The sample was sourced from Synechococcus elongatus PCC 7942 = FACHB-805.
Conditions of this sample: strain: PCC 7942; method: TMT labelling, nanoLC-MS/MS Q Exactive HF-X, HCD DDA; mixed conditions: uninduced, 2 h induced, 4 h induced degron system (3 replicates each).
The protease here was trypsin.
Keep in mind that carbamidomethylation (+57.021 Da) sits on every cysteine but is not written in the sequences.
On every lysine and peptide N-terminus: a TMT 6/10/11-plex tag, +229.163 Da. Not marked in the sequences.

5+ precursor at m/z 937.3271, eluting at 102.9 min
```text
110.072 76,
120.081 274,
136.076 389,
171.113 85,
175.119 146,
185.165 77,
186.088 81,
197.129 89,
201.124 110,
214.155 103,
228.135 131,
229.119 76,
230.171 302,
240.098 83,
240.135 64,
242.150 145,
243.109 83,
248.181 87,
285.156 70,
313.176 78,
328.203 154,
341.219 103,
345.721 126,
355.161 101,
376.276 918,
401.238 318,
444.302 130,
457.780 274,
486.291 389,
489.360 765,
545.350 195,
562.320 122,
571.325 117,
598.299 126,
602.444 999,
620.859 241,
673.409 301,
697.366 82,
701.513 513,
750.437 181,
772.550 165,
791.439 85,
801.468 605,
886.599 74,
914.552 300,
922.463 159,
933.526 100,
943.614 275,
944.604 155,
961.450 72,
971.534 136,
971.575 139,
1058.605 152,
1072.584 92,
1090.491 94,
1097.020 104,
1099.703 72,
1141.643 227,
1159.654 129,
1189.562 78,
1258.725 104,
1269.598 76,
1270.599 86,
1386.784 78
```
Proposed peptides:
  TLTQQLGSTVQLVGDDLFVTNPDRLQSGIEQGVGNAVLIK, 90%
Mods: only the fixed ones | Mass error: +6.3 ppm | Intensity explained: 65% | Residues whose order the peaks leave open: T1-L2, L12-D15, D16-Q31, G32-V33
Identified fragments: 376.276 is y1, 489.360 is y2, 602.444 is y3, 701.513 is y4, 772.550 is y5, 886.599 is y6, 943.614 is y7, 1099.703 is y9, 971.534 is y25^3+, 444.302 is b2, 545.350 is b3, 673.409 is b4, 801.468 is b5, 914.552 is b6, 971.575 is b7, 1058.605 is b8, 1159.654 is b9, 1258.725 is b10, 1386.784 is b11, 1141.643 is b9-H2O, 171.113 is internal-LG, 186.088 is internal-QG, 201.124 is internal-TV, 214.155 is internal-QL-CO, 228.135 is internal-VQ, 229.119 is internal-DL, 242.150 is internal-QL, 243.109 is internal-GNA, 285.156 is internal-QGV, 341.219 is internal-VQL, 697.366 is internal-PDRLQS, 120.081 is immonium F, 230.171 is cleaved tag